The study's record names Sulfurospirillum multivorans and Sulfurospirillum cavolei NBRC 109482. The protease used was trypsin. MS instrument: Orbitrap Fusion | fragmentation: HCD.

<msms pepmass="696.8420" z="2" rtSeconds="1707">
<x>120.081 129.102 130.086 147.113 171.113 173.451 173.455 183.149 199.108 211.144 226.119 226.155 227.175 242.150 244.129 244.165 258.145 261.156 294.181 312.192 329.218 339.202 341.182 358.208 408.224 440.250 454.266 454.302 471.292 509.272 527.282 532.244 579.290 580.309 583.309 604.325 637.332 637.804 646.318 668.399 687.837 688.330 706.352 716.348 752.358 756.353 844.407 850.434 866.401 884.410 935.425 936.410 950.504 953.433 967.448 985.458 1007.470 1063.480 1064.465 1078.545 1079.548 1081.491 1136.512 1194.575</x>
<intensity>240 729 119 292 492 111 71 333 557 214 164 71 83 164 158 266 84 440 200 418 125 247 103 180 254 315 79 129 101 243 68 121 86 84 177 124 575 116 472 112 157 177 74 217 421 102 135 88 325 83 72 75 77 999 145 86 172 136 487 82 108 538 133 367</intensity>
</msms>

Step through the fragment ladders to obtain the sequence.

Precursor neutral mass is 1391.669 Da (m/z 696.8420, charge state 2+).

Beginning at water plus a proton (19.018), read the y ions from the C-terminus:
y1 147.113: +128.095 = K
y2 261.156: +114.043 = N
y3 408.224: +147.068 = F
y4 509.272: +101.048 = T
y5 580.309: +71.037 = A
y6 637.332: +57.023 = G
y7 752.358: +115.026 = a gap consistent with D
y8 866.401: +114.043 = N
y9 953.433: +87.032 = S
y10 1081.491: +128.058 = Q
y11 1194.575: +113.084 = L/I
What remains between the final y ion and the whole peptide (MH+)? 198.10 = a gap that could be P + T

b ladder (N-terminus first), start = proton (1.007):
b2 199.108: +198.101 = a gap that could be P + T
b3 312.192: +113.084 = L/I
b4 440.250: +128.058 = Q
b5 527.282: +87.032 = S
b7 756.353: +229.071 = a gap that could be D + N
b? 884.410: +128.057 = a gap that could be Q, or A + G
b? 985.458: +101.048 = T
(MH+ - H2O) less the final b ion: 389.21 = a stretch that the mass alone does not identify

Reading, N- to C-terminus: [198.101 Da]LQSN[115.026 Da]GATFNK (unresolved stretches are given as masses). L = Leu or Ile.

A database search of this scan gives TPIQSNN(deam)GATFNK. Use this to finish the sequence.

TP weighs 198.100, for the gap of 198.101.
N(deam) weighs 115.027, for the gap of 115.026.
Calculated mass 1391.668 Da; observed 1391.669 Da.

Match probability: 0.99
Matched peaks: {"y9": 953.433, "y1-H2O": 129.102, "y6": 637.332, "b2": 199.108, "y10": 1081.491, "a2": 171.113, "y10-NH3": 1064.465, "y12^2": 646.318, "y2": 261.156, "y7": 752.358, "b3": 312.192, "y11": 1194.575, "PI-CO internal": 183.149, "y8": 866.401, "b4": 440.250, "y1": 147.113, "y3": 408.224, "PIQ internal": 339.202, "y4": 509.272, "imm. F": 120.081, "PI internal": 211.144, "b3-H2O": 294.181, "parent-NH3^2": 688.330, "IQ internal": 242.150, "y2-NH3": 244.129, "parent-H2O^2": 687.837, "b10-H2O": 967.448, "y10-H2O": 1063.480, "y10-H2O^2": 532.244, "y1-NH3": 130.086, "y12-NH3^2": 637.804, "b7": 756.353, "b10": 985.458, "y5": 580.309, "b9": 884.410, "y9-NH3": 936.410, "y9-H2O": 935.425, "b5": 527.282}